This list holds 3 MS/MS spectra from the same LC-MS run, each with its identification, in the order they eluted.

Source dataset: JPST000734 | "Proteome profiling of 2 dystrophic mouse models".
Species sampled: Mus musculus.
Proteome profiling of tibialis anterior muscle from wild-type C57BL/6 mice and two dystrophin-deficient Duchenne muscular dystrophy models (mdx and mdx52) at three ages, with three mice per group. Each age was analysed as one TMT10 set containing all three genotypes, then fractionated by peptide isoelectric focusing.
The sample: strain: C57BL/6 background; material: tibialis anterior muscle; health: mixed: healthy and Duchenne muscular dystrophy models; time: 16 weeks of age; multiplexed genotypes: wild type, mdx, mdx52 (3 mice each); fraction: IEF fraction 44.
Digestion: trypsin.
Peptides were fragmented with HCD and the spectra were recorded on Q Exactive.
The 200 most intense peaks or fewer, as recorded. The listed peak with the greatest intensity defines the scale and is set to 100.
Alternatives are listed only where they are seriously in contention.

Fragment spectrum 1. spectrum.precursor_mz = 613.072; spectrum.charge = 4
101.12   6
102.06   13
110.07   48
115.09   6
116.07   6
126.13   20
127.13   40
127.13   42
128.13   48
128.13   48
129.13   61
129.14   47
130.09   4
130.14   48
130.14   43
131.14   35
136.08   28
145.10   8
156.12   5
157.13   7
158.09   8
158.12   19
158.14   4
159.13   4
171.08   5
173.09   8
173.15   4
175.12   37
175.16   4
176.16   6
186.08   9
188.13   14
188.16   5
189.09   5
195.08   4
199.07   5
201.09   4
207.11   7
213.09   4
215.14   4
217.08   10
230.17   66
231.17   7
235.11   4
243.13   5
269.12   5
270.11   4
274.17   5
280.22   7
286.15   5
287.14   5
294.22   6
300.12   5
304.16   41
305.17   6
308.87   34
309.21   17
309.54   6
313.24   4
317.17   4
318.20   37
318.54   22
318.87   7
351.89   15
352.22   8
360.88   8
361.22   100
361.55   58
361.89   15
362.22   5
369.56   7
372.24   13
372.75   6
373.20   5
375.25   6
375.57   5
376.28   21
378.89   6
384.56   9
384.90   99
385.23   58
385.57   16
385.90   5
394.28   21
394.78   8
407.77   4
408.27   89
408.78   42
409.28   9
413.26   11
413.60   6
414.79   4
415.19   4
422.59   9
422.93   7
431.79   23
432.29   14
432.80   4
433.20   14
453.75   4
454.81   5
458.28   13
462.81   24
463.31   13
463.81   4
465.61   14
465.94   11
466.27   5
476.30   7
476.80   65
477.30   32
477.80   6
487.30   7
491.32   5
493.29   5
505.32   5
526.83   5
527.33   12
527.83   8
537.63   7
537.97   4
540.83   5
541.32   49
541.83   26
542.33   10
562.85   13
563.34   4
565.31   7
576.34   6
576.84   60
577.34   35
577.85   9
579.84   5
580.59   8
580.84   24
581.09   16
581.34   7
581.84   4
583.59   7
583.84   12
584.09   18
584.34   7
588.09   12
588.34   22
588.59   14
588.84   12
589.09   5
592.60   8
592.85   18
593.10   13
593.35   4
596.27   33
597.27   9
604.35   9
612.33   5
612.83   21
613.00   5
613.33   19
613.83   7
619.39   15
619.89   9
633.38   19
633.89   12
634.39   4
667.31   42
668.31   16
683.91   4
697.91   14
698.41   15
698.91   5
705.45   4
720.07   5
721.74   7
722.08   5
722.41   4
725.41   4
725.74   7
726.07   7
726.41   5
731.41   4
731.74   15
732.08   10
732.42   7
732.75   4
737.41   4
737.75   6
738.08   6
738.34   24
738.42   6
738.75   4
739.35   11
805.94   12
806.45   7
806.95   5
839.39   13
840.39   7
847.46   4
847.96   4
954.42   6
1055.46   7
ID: [TMT6plex]-K[Succinyl]K[TMT6plex]HEAIETDTAAYEER
Match probability: 0.90
Annotated peaks:
y(1) +R: 175.12
y(2) +E: 304.16
y(3) +E: 433.20
y(4) +Y: 596.27
y(5) +A: 667.31
y(6) +A: 738.34
y(7) +T: 839.39
y(8) +D: 954.42
y(9) +T: 1055.46
b(1) +[TMT6plex]-K[Succinyl]: 458.28
b(2) 2+ +K[TMT6plex]: 408.27
b(3) 2+ +H: 476.80
b(3) 3+: 318.20
b(4) 2+ +E: 541.32
b(4) 3+: 361.22
b(5) 2+ +A: 576.84
b(5) 3+: 384.90
b(6) 2+ +I: 633.38
b(6) 3+: 422.59
b(7) 2+ +E: 697.91
b(7) 3+: 465.61
b(9) 2+ +TD: 805.94
b(9) 3+: 537.63
y(1)-NH3: 158.09
y(2)-H2O: 286.15
y(2)-NH3: 287.14
y(3)-H2O: 415.19
b(10)-H2O 2+: 847.46
int TA-CO: 145.10
int TA: 173.09
int TD-CO: 189.09
int TD-H2O: 199.07
int EA: 201.09
int AY-CO: 207.11
int IE-CO: 215.14
int TD: 217.08
int AY: 235.11
int IE: 243.13
immonium E: 102.06
immonium H: 110.07
immonium Y: 136.08
cleaved tag: 230.17
tag reporter: 126.13
tag reporter: 127.13
tag reporter: 127.13
tag reporter: 128.13
tag reporter: 128.13
tag reporter: 129.13
tag reporter: 129.14
tag reporter: 130.14
tag reporter: 130.14
tag reporter: 131.14
cleaved tag M+1: 231.17
y(2) M+1: 305.17
b(3) 3+ M+1: 318.54
b(3) 3+ M+2: 318.87
b(4) 3+ M+1: 361.55
b(4) 3+ M+2: 361.89
b(4) 3+ M+3: 362.22
b(5) 3+ M+1: 385.23
b(5) 3+ M+2: 385.57
b(5) 3+ M+3: 385.90
b(2) 2+ M+1: 408.78
b(2) 2+ M+2: 409.28
b(6) 3+ M+1: 422.93
b(7) 3+ M+1: 465.94
b(7) 3+ M+2: 466.27
b(3) 2+ M+1: 477.30
b(3) 2+ M+2: 477.80
b(9) 3+ M+1: 537.97
b(4) 2+ M+1: 541.83
b(4) 2+ M+2: 542.33
b(5) 2+ M+1: 577.34
b(5) 2+ M+2: 577.85
y(4) M+1: 597.27
b(6) 2+ M+1: 633.89
b(6) 2+ M+2: 634.39
y(5) M+1: 668.31
b(7) 2+ M+1: 698.41
b(7) 2+ M+2: 698.91
y(6) M+1: 739.35
b(9) 2+ M+1: 806.45
b(9) 2+ M+2: 806.95
y(7) M+1: 840.39
b(10)-H2O 2+ M+1: 847.96

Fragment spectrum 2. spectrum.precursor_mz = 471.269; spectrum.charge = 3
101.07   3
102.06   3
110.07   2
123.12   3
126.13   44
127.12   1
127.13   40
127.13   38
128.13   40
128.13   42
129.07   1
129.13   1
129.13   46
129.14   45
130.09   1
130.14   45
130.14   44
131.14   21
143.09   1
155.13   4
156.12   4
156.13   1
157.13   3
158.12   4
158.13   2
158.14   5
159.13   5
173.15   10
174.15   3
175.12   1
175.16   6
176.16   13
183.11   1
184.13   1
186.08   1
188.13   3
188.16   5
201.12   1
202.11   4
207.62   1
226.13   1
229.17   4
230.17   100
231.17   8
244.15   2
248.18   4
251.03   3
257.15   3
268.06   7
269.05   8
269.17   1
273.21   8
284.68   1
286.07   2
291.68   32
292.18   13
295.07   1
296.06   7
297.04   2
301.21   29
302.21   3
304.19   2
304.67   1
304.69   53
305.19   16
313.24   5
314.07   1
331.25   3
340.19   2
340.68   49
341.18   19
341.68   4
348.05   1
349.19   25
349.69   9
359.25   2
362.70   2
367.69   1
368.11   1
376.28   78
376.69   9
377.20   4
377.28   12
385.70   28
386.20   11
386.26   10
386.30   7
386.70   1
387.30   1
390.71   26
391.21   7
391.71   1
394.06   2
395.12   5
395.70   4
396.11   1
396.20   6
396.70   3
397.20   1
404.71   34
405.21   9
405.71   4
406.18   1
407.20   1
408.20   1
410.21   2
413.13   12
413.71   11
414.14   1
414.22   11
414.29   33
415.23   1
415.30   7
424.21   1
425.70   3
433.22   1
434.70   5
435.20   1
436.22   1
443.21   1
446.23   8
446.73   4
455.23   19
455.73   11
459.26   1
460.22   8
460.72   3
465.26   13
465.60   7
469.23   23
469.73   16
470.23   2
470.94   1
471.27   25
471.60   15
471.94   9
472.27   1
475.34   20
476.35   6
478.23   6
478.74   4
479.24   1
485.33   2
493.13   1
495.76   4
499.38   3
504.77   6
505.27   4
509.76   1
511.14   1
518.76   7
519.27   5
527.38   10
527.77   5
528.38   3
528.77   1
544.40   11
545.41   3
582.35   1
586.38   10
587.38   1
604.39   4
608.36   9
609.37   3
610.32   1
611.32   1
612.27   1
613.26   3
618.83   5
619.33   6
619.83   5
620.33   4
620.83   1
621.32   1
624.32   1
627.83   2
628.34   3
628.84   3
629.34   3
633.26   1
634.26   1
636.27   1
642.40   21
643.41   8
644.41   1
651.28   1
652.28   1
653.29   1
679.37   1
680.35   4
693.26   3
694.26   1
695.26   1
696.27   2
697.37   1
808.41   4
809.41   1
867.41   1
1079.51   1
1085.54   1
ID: [TMT6plex]-ALIDQEVK[TMT6plex] with a calcium ion in place of two protons (+37.947 Da); the site is not settled
Match probability: 0.90
Annotated peaks:
y(1) +K[TMT6plex]: 376.28
y(2) +V: 475.34
y(3) +E: 604.39
y(5) 2+ +D[Cation:Ca]Q: 443.21
b(1) +[TMT6plex]-A: 301.21
b(2) +L: 414.29
b(3) +I: 527.38
b(4) +D[Cation:Ca]: 680.35
b(5) +Q: 808.41
y(1)-NH3: 359.25
y(3)-H2O: 586.38
y(5)-H2O: 867.41
y(5)-NH3 2+: 434.70
a(1): 273.21
a(2): 386.30
a(3): 499.38
prec-H2O 3+: 465.26
prec 3+: 471.27
int ID[Cation:Ca]Q: 395.12
immonium Q: 101.07
immonium E: 102.06
cleaved tag: 230.17
tag reporter: 126.13
tag reporter: 127.12
tag reporter: 127.13
tag reporter: 127.13
tag reporter: 128.13
tag reporter: 128.13
tag reporter: 129.13
tag reporter: 129.13
tag reporter: 129.14
tag reporter: 130.14
tag reporter: 130.14
tag reporter: 131.14
cleaved tag M+1: 231.17
b(1) M+1: 302.21
y(1) M+1: 377.28
a(2) M+1: 387.30
b(2) M+1: 415.30
y(5)-NH3 2+ M+1: 435.20
prec-H2O 3+ M+1: 465.60
prec 3+ M+1: 471.60
prec 3+ M+2: 471.94
prec 3+ M+3: 472.27
y(2) M+1: 476.35
b(3) M+1: 528.38
y(3)-H2O M+1: 587.38
b(5) M+1: 809.41

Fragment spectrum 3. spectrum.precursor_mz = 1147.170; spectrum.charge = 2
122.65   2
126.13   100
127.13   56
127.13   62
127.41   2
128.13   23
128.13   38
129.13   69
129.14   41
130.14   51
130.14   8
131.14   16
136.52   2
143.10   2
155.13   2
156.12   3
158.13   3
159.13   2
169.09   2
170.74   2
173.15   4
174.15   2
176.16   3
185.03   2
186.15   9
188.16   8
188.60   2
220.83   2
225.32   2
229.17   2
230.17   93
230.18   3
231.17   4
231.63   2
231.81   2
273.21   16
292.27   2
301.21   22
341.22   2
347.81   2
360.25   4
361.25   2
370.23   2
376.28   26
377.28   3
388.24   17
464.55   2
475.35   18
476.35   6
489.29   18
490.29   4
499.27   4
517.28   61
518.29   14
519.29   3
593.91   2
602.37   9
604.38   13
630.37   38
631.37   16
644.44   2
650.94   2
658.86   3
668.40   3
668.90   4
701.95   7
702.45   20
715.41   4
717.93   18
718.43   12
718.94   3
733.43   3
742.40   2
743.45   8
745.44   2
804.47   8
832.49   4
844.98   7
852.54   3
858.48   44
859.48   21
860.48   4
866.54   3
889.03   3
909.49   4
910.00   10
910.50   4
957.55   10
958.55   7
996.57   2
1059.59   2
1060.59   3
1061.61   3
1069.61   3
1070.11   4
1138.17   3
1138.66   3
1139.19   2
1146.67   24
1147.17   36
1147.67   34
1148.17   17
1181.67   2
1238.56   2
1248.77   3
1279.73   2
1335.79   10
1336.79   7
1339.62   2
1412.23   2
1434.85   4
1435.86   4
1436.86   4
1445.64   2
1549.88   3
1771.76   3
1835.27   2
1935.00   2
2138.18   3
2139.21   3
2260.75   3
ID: [TMT6plex]-ASEIIDVSSK[TMT6plex]AEEVK[TMT6plex] via the M+1 peak
Match probability: 0.99
Annotated peaks:
y(1) +K[TMT6plex]: 376.28
y(2) +V: 475.35
y(3) +E: 604.38
y(4) +E: 733.43
y(5) +A: 804.47
y(8) +SSK[TMT6plex]: 1335.79
y(8) 2+: 668.40
y(9) +V: 1434.85
y(9) 2+: 717.93
y(10) +D: 1549.88
y(14) 2+: 996.57
b(1) +[TMT6plex]-A: 301.21
b(2) +S: 388.24
b(3) +E: 517.28
b(4) +I: 630.37
b(5) +I: 743.45
b(6) +D: 858.48
b(7) +V: 957.55
b(12) 2+: 844.98
b(13) 2+ +E: 909.49
b(2)-H2O: 370.23
b(3)-H2O: 499.27
a(1): 273.21
a(2): 360.25
a(3): 489.29
a(4): 602.37
prec 2+: 1146.67
cleaved tag: 230.17
tag reporter: 126.13
tag reporter: 127.13
tag reporter: 127.13
tag reporter: 128.13
tag reporter: 128.13
tag reporter: 129.13
tag reporter: 129.14
tag reporter: 130.14
tag reporter: 130.14
tag reporter: 131.14
cleaved tag M+1: 231.17
a(2) M+1: 361.25
y(1) M+1: 377.28
y(2) M+1: 476.35
a(3) M+1: 490.29
b(3) M+1: 518.29
b(3) M+2: 519.29
b(4) M+1: 631.37
y(8) 2+ M+1: 668.90
y(9) 2+ M+1: 718.43
y(9) 2+ M+2: 718.94
b(6) M+1: 859.48
b(6) M+2: 860.48
b(13) 2+ M+1: 910.00
b(13) 2+ M+2: 910.50
b(7) M+1: 958.55
prec 2+ M+1: 1147.17
prec 2+ M+2: 1147.67
prec 2+ M+3: 1148.17
y(8) M+1: 1336.79
y(9) M+1: 1435.86
y(9) M+2: 1436.86